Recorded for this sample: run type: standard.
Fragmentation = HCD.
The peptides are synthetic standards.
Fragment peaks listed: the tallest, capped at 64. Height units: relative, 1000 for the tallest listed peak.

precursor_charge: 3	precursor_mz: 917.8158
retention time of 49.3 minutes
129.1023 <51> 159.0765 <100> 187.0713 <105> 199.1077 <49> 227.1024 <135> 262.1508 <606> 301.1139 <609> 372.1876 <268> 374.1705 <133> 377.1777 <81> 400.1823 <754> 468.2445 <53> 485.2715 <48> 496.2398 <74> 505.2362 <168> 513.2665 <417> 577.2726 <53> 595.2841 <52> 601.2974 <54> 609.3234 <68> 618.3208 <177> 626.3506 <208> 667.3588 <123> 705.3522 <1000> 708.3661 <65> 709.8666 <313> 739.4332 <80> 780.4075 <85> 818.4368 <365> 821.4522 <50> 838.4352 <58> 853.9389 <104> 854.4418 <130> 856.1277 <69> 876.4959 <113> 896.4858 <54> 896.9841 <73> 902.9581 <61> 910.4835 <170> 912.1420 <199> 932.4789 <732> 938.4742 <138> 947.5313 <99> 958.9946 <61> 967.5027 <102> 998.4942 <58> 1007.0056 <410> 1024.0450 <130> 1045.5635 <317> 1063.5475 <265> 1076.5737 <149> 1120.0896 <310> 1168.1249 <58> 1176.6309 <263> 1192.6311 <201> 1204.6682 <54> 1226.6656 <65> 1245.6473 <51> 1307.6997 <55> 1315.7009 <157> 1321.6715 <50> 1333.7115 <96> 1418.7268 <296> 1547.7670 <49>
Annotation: 262.1508 is y2, 377.1777 is y3, 505.2362 is y4, 618.3208 is y5, 705.3522 is y6, 818.4368 is y7, 932.4789 is y8, 1045.5635 is y9, 1192.6311 is y10, 1321.6715 is y11, 1418.7268 is y12, 709.8666 is y12(2+), 1547.7670 is y13, 838.4352 is y14(2+), 902.9581 is y15(2+), 938.4742 is y16(2+), 1007.0056 is y17(2+), 1063.5475 is y18(2+), 1120.0896 is y19(2+), 1176.6309 is y20(2+), 187.0713 is b2, 301.1139 is b3, 400.1823 is b4, 513.2665 is b5, 626.3506 is b6, 739.4332 is b7, 876.4959 is b8, 947.5313 is b9, 1076.5737 is b10, 1204.6682 is b11, 1333.7115 is b12, 667.3588 is b12(2+), 780.4075 is b14(2+), 853.9389 is b15(2+), 910.4835 is b16(2+), 967.5027 is b17(2+), 1024.0450 is b18(2+), 1245.6473 is b22(2+), 601.2974 is y5-NH3, 998.4942 is y17-NH3(2+), 1168.1249 is y20-NH3(2+), 496.2398 is b5-NH3, 609.3234 is b6-NH3, 1315.7009 is b12-H2O, 958.9946 is b17-NH3(2+), 159.0765 is a2, 372.1876 is a4, 485.2715 is a5, 912.1420 is parent-NH3(3+), 199.1077 is EP-CO internal, 227.1024 is EP internal, 374.1705 is PEF internal, 854.4418 is b15(2+) 13C
Putative IDs:
  DANVIILHAEKEPEFLNISIQDSR (99%)
PTMs: none
Formula: C121H195N33O40
Calculated mass: 2750.4239 Da
Error: +0.6 ppm
Order taken from the database: D1-A2, S23-R24